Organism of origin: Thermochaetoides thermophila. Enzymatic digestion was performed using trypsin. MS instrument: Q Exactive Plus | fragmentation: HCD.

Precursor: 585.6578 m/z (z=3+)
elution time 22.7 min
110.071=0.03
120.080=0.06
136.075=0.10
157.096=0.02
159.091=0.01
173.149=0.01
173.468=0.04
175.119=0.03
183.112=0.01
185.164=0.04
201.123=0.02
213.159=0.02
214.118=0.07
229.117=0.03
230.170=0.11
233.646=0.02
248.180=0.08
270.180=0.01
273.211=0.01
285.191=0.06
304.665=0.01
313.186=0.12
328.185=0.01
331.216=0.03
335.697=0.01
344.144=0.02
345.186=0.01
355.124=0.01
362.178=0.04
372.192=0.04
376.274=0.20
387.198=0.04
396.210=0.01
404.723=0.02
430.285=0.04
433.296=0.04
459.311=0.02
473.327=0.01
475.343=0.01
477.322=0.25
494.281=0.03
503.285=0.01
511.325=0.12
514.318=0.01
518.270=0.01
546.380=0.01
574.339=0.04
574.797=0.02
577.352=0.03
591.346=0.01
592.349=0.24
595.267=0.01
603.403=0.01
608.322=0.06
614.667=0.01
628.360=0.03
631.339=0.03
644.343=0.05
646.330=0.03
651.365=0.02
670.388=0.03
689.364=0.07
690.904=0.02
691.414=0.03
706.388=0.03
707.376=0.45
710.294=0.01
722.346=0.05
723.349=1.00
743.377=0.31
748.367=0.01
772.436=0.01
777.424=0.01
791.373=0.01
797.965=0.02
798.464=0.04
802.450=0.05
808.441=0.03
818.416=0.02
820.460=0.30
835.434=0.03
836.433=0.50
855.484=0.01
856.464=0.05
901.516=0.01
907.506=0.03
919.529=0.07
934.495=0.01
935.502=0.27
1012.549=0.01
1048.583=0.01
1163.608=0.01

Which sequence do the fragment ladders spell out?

Precursor record: m/z 585.6578 | charge 3+ | neutral mass 1753.952 Da.

y ladder, read from the C-terminal end, beginning with water plus a proton (19.018):
y1 376.274: +357.256 = K(+229.16)
y2 477.322: +101.048 = T
y3 592.349: +115.027 = D
y4 707.376: +115.027 = D
y5 820.460: +113.084 = L/I
y6 919.529: +99.069 = V
From the last y ion to the intact peptide (MH+): 835.43 = a gap, left open

b-ion series, N-terminus onward, starting at 1.007 (a proton):
b1 331.216: +330.209 = T with the terminal +229.16
b2 494.281: +163.065 = Y
b3 608.322: +114.041 = N
b4 723.349: +115.027 = D
b5 836.433: +113.084 = L/I
b6 935.502: +99.069 = V
b7 1048.583: +113.081 = L/I
b8 1163.608: +115.025 = D
Difference between MH+ less water and the last b ion: 573.34 = a gap, left open

The spectrum matches (+229.16)-TYNDIVLDDTK(+229.16), whose calculated mass is 1753.950 Da. The ladders do not distinguish L from I.

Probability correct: 0.99
Annotated peaks:
  723.349 b4
  836.433 b5
  707.376 y4
  820.460 y5
  935.502 b6
  477.322 y2
  592.349 y3
  376.274 y1
  230.170 cleaved tag
  136.075 imm. Y
  919.529 y6
  689.364 y4-H2O
  608.322 b3
  802.450 y5-H2O
  574.339 y3-H2O
  185.164 internal-IV-CO
  494.281 b2
  229.117 internal-DI
  331.216 b1
  907.506 a6
  631.339 y9++
  808.441 a5
  201.123 internal-DI-CO
  213.159 internal-IV
  344.144 internal-LDD
  459.311 y2-H2O
  818.416 b5-H2O
  1048.583 b7
  328.185 internal-DIV
  901.516 y6-H2O
  345.186 y4-H2O++
  1163.608 b8
Looks chimeric with: (+229.16)-GLNNVAVYDTVK(+229.16), 3+, precursor 584.34. Ions: y2 475.343, b3 514.318, b4 628.360, y4 691.414, b6 798.464